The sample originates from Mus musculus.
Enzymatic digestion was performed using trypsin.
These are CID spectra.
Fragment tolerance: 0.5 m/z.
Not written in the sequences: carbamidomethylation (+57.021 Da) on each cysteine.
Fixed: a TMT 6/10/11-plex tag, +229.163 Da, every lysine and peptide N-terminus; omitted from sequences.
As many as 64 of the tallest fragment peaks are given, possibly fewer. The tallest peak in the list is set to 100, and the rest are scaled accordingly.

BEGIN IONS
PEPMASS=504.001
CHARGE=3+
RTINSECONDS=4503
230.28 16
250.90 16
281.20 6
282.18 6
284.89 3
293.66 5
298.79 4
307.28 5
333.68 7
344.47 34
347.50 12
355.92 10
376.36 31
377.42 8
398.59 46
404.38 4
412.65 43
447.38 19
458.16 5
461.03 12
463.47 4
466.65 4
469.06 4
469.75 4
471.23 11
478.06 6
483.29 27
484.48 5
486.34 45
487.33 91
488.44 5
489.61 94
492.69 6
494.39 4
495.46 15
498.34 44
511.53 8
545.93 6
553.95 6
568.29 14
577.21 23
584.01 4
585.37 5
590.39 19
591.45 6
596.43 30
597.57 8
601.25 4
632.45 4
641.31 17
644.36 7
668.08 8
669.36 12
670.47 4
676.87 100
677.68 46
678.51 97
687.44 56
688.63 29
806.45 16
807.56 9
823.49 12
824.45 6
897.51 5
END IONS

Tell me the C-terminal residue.
The residue is lysine (K).

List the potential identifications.
NRLPLPTIK, secure

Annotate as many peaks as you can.
250.90: b2^2
307.28: b3^2
344.47: y4^2
355.92: b4^2
376.36: y1
377.42: y1 isotope
412.65: b5^2
461.03: b6^2
483.29: b2-NH3
484.48: b2-NH3 isotope
489.61: y2
498.34: precursor-H2O^3
511.53: b7^2
568.29: b8^2
584.01: y8^2
590.39: y3
591.45: y3 isotope
596.43: b3-NH3
597.57: b3-NH3 isotope
687.44: y4
688.63: y4 isotope
823.49: b5
824.45: b5 isotope

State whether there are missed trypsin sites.
Yes; the enzyme missed 1, after R2.

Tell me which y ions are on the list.
y1, y2, y3, y4 and y8.